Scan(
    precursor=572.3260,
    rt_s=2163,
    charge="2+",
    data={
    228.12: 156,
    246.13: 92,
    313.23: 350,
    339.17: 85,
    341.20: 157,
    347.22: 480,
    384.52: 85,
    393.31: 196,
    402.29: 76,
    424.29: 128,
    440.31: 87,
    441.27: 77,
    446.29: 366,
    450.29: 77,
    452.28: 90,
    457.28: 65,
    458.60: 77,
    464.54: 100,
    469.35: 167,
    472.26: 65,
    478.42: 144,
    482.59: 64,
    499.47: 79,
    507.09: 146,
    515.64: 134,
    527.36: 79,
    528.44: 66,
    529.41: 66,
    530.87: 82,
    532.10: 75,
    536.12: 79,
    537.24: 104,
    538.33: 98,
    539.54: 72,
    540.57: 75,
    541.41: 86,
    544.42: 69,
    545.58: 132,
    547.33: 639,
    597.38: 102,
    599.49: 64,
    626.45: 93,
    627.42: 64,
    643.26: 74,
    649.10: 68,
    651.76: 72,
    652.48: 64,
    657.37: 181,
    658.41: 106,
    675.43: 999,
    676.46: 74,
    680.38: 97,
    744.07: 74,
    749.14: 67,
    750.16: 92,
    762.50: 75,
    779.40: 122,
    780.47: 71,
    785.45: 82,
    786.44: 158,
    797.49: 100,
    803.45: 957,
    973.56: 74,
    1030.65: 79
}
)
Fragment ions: 246.13 -> y2, 347.22 -> y3, 446.29 -> y4, 547.33 -> y5, 675.43 -> y6, 803.45 -> y7, 402.29 -> y7^2+, 973.56 -> y9, 1030.65 -> y10, 228.12 -> b3, 341.20 -> b4, 469.35 -> b5, 597.38 -> b6, 797.49 -> b8, 529.41 -> y5-H2O, 657.37 -> y6-H2O, 785.45 -> y7-H2O, 786.44 -> y7-NH3, 478.42 -> y9-H2O^2+, 452.28 -> b5-NH3, 680.38 -> b7-H2O, 779.40 -> b8-H2O, 313.23 -> a4, 676.46 -> y6 M+1
Proposed sequence: LGGLQQTVTAR
Confidence in the match: 99%
Modifications: none
Elemental formula: C48H86N16O16
Precursor mass error: -2.9 ppm
Intensity explained: 63%
Bonds covered: 9 of 10
Stretches of unproven order: A10-R11

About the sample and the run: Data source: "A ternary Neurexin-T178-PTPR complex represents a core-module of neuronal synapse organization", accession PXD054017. The study's record names Mus musculus and Rattus norvegicus. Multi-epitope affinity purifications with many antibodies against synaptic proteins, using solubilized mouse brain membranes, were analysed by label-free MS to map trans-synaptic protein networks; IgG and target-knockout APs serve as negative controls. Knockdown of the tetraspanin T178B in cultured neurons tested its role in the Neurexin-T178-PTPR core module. The proteins underwent trypsin digestion. The fragmentation method was CID. MS2 resolution: low (0.5 m/z tolerance).